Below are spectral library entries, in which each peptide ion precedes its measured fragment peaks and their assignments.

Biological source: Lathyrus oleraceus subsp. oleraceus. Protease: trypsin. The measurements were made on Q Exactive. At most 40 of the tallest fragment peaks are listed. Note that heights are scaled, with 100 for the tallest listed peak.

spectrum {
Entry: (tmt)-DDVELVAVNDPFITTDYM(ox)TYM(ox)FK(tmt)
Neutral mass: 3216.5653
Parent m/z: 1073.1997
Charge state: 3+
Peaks
120.081: 9 imm. F
136.076: 8 imm. Y
143.117: 4 int. VA-CO
171.113: 5 int. VA
185.092: 5
217.133: 27 int. PF-CO
230.079: 6 int. ND
230.170: 17 tag ion
245.129: 22 int. PF
253.248: 28
255.255: 25
257.260: 21
259.267: 11
329.146: 5 int. VND
360.155: 4 int. DPF
376.276: 24 y1
400.182: 4 int. AVND
460.224: 33 b2
523.344: 21 y2
559.292: 18 b3
606.381: 20 y3-CH4SO
660.341: 11 a4
670.379: 6 y3
688.335: 81 b4
689.387: 6
769.444: 15 y4-CH4SO
773.425: 13 a5
801.419: 100 b5
833.441: 5 y4
870.492: 17 y5-CH4SO
872.494: 8 a6
900.488: 77 b6
953.528: 8
971.525: 54 b7
1017.528: 4 y6-CH4SO
1070.595: 14 b8
1116.595: 9
1231.617: 5
1299.663: 21 b10
1433.719: 8
}
Match probability: 99%

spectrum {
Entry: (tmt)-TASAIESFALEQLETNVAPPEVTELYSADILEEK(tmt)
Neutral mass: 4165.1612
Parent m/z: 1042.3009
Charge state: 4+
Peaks
120.081: 26 imm. F
227.103: 13 int. PE
230.170: 23 tag ion
243.134: 15 int. IE
253.248: 25
255.253: 23
257.260: 16
259.269: 11
324.155: 25 int. PPE
326.171: 10 int. PEV
371.192: 8 int. LEQ
376.275: 32 y1
395.229: 14
423.224: 20 int. PPEV
489.286: 8 b3
505.318: 33 y2
506.261: 13
524.272: 8 int. PPEVT
560.324: 28 b4
634.360: 35 y3
653.313: 16 int. PPEVTE
673.407: 37 b5
738.404: 7
747.444: 40 y4
766.398: 12
802.450: 42 b6
860.528: 11 y5
871.472: 57 b7-H2O
889.482: 48 b7
975.555: 16 y6
1018.541: 57 b8-H2O
1036.551: 29 b8
1046.592: 10 y7
1107.588: 100 b9
1133.626: 18 y8
1220.673: 31 b10
1296.687: 17 y9
1349.715: 23 b11
1590.865: 7 b13
2062.086: 10 y16
}
Match probability: 99%

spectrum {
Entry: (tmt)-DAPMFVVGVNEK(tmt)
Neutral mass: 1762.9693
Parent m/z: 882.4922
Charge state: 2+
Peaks
120.081: 3 imm. F
173.150: 4
186.153: 4
188.160: 5
201.106: 5 int. PM-CO
229.100: 10 int. PM
230.170: 59 tag ion
253.248: 100
255.255: 94
257.262: 69
259.267: 38
273.212: 15
345.197: 69 b1
351.312: 3
376.169: 14 int. PMF
376.275: 22 y1
388.239: 31 a2
416.234: 39 b2
447.243: 4
475.238: 5 int. PMFV
505.319: 11 y2
513.287: 16 b3
602.336: 3 y3-NH3
616.333: 10 a4
619.363: 17 y3
644.328: 25 b4
670.411: 3
718.430: 7 y4
763.401: 21 a5
775.452: 24 y5
791.396: 39 b5
862.470: 7 a6
874.519: 17 y6
890.465: 20 b6
973.587: 9 y7
989.533: 9 b7
1046.548: 6 b8
1120.655: 4 y8
1607.864: 5
1763.969: 13 p
}
Match probability: 99%

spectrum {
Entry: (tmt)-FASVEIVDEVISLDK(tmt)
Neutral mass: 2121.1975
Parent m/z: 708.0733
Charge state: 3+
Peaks
173.129: 2 int. IS-CO
185.165: 2 int. IV-CO
201.124: 2 int. IS
213.160: 2 int. IV
215.103: 5 int. VD
217.082: 2 int. DE-CO
229.118: 1 int. VE
230.170: 16 tag ion
245.077: 10 int. DE
253.246: 22
255.251: 18
257.258: 11
259.273: 6
328.186: 3 int. IVD
344.145: 4 int. VDE
349.243: 2 a1
376.275: 30 y1
377.239: 4 b1
382.214: 4
448.276: 6 b2
491.303: 23 y2
507.313: 2 a3
517.296: 2 b3-H2O
535.308: 15 b3
604.388: 11 y3
606.381: 4 a4
616.366: 5 b4-H2O
634.376: 18 b4
690.415: 2
691.419: 24 y4
735.424: 6 a5
762.415: 2
763.419: 100 b5
804.503: 11 y5
848.506: 4 a6
876.503: 46 b6
903.572: 1 y6
975.572: 9 b7
1090.599: 13 b8
1219.640: 9 b9
}
Match probability: 99%